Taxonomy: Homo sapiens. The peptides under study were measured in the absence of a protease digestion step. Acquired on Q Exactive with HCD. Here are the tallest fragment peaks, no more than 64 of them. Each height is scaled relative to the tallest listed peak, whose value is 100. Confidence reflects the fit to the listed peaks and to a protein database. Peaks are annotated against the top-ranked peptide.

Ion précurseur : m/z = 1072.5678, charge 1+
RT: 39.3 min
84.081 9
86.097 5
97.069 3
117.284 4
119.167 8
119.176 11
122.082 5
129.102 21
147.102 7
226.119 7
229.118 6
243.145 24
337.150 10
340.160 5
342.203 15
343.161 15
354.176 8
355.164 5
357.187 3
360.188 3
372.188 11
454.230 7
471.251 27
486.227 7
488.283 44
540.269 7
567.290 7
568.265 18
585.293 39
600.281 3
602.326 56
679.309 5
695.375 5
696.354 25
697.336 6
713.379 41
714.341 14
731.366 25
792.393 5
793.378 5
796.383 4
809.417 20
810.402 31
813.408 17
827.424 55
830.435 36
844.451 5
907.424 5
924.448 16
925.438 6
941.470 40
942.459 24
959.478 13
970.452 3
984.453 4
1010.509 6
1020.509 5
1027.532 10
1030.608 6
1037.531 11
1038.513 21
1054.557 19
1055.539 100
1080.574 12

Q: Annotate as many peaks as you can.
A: precursor-NH3 (1055.539), y5 (602.326), b7 (827.424), y4 (488.283), b6 (713.379), b8 (941.470), b5 (585.293), y7 (830.435), b7-NH3 (810.402), b4 (471.251), b6-NH3 (696.354), y6 (731.366), internal NK (243.145), y8-NH3 (942.459), b7-H2O (809.417), precursor-H2O (1054.557), b5-NH3 (568.265), y7-NH3 (813.408), b8-NH3 (924.448), internal VEN (343.161), b3 (342.203), y6-NH3 (714.341), y8 (959.478), internal ENK (372.188), K-NH3 immonium (84.081), internal ENK-H2O (354.176), internal ENKN (486.227), internal EV (229.118), L/I immonium (86.097), b6-H2O (695.375), y3 (360.188), internal NKN (357.187)

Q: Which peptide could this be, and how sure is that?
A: IEVENKNNL (prob. 0.99)